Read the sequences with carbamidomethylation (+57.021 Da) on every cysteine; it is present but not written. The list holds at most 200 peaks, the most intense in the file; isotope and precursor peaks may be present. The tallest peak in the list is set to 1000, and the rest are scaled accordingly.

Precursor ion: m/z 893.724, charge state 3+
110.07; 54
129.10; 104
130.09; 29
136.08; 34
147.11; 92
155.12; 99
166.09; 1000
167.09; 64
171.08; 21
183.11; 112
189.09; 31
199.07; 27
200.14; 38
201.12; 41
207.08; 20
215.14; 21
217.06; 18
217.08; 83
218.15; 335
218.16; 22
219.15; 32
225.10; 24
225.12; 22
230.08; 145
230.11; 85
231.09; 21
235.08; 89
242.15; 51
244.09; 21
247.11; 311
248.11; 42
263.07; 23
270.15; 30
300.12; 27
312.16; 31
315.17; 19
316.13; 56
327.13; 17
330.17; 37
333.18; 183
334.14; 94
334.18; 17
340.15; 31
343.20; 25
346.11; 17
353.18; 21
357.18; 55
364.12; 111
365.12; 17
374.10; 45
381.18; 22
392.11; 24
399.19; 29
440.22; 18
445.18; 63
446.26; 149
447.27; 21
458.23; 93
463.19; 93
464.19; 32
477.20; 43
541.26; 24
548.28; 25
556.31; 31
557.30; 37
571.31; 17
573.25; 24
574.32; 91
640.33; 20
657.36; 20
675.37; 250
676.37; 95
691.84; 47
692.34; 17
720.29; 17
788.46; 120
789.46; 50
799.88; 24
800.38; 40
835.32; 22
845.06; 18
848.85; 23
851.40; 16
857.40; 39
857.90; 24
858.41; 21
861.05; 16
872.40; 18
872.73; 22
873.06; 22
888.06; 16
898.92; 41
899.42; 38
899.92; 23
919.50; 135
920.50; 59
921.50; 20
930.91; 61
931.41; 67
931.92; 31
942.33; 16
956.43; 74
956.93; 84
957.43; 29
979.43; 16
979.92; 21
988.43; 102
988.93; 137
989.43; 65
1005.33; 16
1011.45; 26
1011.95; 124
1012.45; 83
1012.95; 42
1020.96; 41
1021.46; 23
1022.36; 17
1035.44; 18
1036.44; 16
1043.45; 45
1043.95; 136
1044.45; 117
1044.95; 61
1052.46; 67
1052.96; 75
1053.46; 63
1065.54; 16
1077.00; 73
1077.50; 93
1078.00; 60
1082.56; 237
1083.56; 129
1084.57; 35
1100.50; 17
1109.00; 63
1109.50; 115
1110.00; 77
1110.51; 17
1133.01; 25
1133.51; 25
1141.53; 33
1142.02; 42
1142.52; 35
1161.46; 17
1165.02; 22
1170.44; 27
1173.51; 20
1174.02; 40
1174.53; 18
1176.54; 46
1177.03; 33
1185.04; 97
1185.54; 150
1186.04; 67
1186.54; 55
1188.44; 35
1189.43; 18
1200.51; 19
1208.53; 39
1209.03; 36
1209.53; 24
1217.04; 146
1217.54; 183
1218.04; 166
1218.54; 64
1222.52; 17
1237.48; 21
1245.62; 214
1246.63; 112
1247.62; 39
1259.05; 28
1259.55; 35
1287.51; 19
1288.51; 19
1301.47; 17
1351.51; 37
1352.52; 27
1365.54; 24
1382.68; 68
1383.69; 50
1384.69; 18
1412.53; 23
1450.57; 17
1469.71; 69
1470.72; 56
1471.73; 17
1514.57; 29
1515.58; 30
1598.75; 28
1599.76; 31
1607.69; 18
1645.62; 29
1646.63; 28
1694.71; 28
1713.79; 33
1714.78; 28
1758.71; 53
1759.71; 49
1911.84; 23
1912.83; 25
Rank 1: VM[+15.9949]SELQDM[+15.9949]DESHYYMITQLDAK
Assignment confidence: 0.99
Not ruled out: n/a
Mods: oxidation on M2 and oxidation on M8 | Explained intensity: 72% | Observed mass: 2678.150 Da | Order not fixed by the main ion series: V1-M2
Fragment annotation:
m/z 110.07: imm(H)
m/z 129.10: y1-H2O
m/z 130.09: y1-NH3
m/z 136.08: imm(Y)
m/z 147.11: y1
m/z 183.11: b2-CH4SO
m/z 189.09: int. SE-CO
m/z 199.07: int. SE-H2O
m/z 200.14: y2-H2O
m/z 201.12: y2-NH3
m/z 207.08: int. M[+15.9949]S-CO
m/z 215.14: int. IT
m/z 217.06: int. M[+15.9949]S-H2O
m/z 217.08: int. SE
m/z 218.15: y2
m/z 219.15: y2 M+1
m/z 225.10: int. SH
m/z 230.11: int. TQ
m/z 235.08: int. M[+15.9949]S
m/z 242.15: int. LQ
m/z 244.09: int. QD
m/z 247.11: b2
m/z 248.11: b2 M+1
m/z 263.07: int. DM[+15.9949]
m/z 270.15: b3-CH4SO
m/z 312.16: int. SEL-H2O
m/z 315.17: y3-H2O
m/z 316.13: b3-H2O
m/z 330.17: int. SEL
m/z 333.18: y3
m/z 334.14: b3
m/z 334.18: y3 M+1
m/z 343.20: int. ITQ
m/z 346.11: int. M[+15.9949]SE-H2O
m/z 357.18: int. LQD
m/z 364.12: int. M[+15.9949]SE
m/z 365.12: int. M[+15.9949]SE M+1
m/z 374.10: int. M[+15.9949]DE-H2O
m/z 392.11: int. M[+15.9949]DE
m/z 399.19: b4-CH4SO
m/z 445.18: b4-H2O
m/z 446.26: y4
m/z 447.27: y4 M+1
m/z 458.23: int. SELQ
m/z 463.19: b4
m/z 464.19: int. HYY
m/z 477.20: int. M[+15.9949]SEL
m/z 556.31: y5-H2O
m/z 557.30: y5-NH3
m/z 574.32: y5
m/z 640.33: b6-CH4SO
m/z 657.36: y6-H2O
m/z 675.37: y6
m/z 676.37: y6 M+1
m/z 691.84: y11²⁺
m/z 692.34: y11²⁺ M+1
m/z 788.46: y7
m/z 789.46: y7 M+1
m/z 799.88: y13²⁺
m/z 800.38: y13²⁺ M+1
m/z 857.40: y14²⁺
m/z 857.90: y14²⁺ M+1
m/z 858.41: y14²⁺ M+2
m/z 872.40: prec-CH4SO³⁺
m/z 872.73: prec-CH4SO³⁺ M+1
m/z 873.06: prec-CH4SO³⁺ M+2
m/z 888.06: prec-NH3³⁺
m/z 898.92: y15-CH4SO²⁺
m/z 899.42: y15-CH4SO²⁺ M+1
m/z 899.92: y15-CH4SO²⁺ M+2
m/z 919.50: y8
m/z 920.50: y8 M+1
m/z 921.50: y8 M+2
m/z 930.91: y15²⁺
m/z 931.41: y15²⁺ M+1
m/z 931.92: y15²⁺ M+2
m/z 956.43: y16-CH4SO²⁺
m/z 956.93: y16-CH4SO²⁺ M+1
m/z 957.43: y16-CH4SO²⁺ M+2
m/z 979.92: y16-NH3²⁺
m/z 988.43: y16²⁺
m/z 988.93: y16²⁺ M+1
m/z 989.43: y16²⁺ M+2
m/z 1043.45: y17-H2O²⁺
m/z 1043.95: y17-NH3²⁺
m/z 1044.45: y17-NH3²⁺ M+1
m/z 1044.95: y17-NH3²⁺ M+2
m/z 1052.46: y17²⁺
m/z 1052.96: y17²⁺ M+1
m/z 1053.46: y17²⁺ M+2
m/z 1077.00: y18-CH4SO²⁺
m/z 1077.50: y18-CH4SO²⁺ M+1
m/z 1078.00: y18-CH4SO²⁺ M+2
m/z 1082.56: y9
m/z 1083.56: y9 M+1
m/z 1084.57: y9 M+2
m/z 1109.00: y18²⁺
m/z 1109.50: y18²⁺ M+1
m/z 1110.00: y18²⁺ M+2
m/z 1110.51: y18²⁺ M+3
m/z 1185.04: y20-CH4SO²⁺
m/z 1185.54: y20-CH4SO²⁺ M+1
m/z 1186.04: y20-CH4SO²⁺ M+2
m/z 1186.54: y20-CH4SO²⁺ M+3
m/z 1208.53: y20-NH3²⁺
m/z 1209.03: y20-NH3²⁺ M+1
m/z 1209.53: y20-NH3²⁺ M+2
m/z 1217.04: y20²⁺
m/z 1217.54: y20²⁺ M+1
m/z 1218.04: y20²⁺ M+2
m/z 1218.54: y20²⁺ M+3
m/z 1222.52: b20-H2O²⁺
m/z 1245.62: y10
m/z 1246.63: y10 M+1
m/z 1247.62: y10 M+2
m/z 1382.68: y11
m/z 1383.69: y11 M+1
m/z 1384.69: y11 M+2
m/z 1469.71: y12
m/z 1470.72: y12 M+1
m/z 1471.73: y12 M+2
m/z 1598.75: y13
m/z 1599.76: y13 M+1
m/z 1713.79: y14
m/z 1714.78: y14 M+1
m/z 1911.84: y16-CH4SO

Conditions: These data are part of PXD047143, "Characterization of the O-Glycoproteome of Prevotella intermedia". Origin (species): Prevotella intermedia ATCC 25611 = DSM 20706. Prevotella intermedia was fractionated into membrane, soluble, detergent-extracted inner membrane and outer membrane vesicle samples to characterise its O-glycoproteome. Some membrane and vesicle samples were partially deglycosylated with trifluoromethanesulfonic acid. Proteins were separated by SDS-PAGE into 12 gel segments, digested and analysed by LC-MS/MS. Sample conditions: strain: ATCC 25611. Protein digestion was performed with trypsin. Spectra were acquired on Orbitrap Fusion Lumos.